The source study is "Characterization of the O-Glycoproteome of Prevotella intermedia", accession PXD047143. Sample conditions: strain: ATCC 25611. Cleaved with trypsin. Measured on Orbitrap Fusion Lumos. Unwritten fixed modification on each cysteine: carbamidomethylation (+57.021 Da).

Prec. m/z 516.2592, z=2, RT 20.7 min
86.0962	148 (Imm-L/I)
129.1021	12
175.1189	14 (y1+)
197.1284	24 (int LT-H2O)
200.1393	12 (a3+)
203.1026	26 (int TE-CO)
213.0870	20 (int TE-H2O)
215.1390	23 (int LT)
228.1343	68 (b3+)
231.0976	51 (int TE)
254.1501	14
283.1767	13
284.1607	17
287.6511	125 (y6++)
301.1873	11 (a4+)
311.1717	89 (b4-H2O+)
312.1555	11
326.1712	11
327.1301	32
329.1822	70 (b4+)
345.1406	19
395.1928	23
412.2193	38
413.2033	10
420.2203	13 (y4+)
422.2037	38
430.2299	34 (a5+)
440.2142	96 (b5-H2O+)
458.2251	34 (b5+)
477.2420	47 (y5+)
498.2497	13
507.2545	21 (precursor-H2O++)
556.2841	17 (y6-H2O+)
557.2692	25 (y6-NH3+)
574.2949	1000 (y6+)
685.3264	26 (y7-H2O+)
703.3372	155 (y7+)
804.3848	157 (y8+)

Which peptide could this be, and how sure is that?
1. GGLTEPGGTSR (near certain)

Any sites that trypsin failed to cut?
None present.

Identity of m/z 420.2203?
That peak, m/z 420.2203, is y4+: the last 4 residues (GTSR), charge 1+.

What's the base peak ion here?
The ion observed at m/z 574.2949 is y6+. It represents the last 6 residues (PGGTSR), charge 1+.